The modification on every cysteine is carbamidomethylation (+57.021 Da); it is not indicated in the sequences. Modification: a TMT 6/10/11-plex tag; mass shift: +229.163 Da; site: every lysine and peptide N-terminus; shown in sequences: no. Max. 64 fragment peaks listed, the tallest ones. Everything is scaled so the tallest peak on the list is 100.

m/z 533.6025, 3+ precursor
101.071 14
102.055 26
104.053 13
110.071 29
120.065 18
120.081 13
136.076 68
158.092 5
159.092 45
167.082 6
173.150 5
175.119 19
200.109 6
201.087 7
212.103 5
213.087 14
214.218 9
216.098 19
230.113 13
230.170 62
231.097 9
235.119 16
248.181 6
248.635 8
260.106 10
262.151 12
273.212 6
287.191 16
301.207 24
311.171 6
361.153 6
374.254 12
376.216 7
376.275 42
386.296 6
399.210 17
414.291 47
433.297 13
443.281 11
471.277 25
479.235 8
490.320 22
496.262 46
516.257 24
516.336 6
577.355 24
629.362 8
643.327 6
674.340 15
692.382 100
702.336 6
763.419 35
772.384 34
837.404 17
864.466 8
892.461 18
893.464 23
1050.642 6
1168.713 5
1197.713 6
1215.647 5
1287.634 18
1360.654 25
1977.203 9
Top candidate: ALYDAELSQMQT
ID confidence: almost certain
Alternative assignments: none
Formula: C66[13C]4H112N15[15N]O24S; Termini: one end was not made by the enzyme
Explained peaks: Q immonium at 101.071, y1-H2O at 102.055, M immonium at 104.053, y1 at 120.065, Y immonium at 136.076, y2-H2O at 230.113, tag ion at 230.170, y2-NH3 at 231.097, a1 at 273.212, b1 at 301.207, y3-H2O at 361.153, a2 at 386.296, b2 at 414.291, b3 at 577.355, b4 at 692.382, b5 at 763.419, a6 at 864.466, b6 at 892.461

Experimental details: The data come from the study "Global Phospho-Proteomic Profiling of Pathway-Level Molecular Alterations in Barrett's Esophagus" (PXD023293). Sample from Homo sapiens. Recorded for this sample: material: esophageal biopsy; multiplexed: Barrett's esophagus, paired adjacent normal and non-Barrett's control biopsies. Proteolytic enzyme: trypsin. Mass spectrometer: Q Exactive HF-X. Fragments with a clear isotope pattern were recalculated as singly charged ions.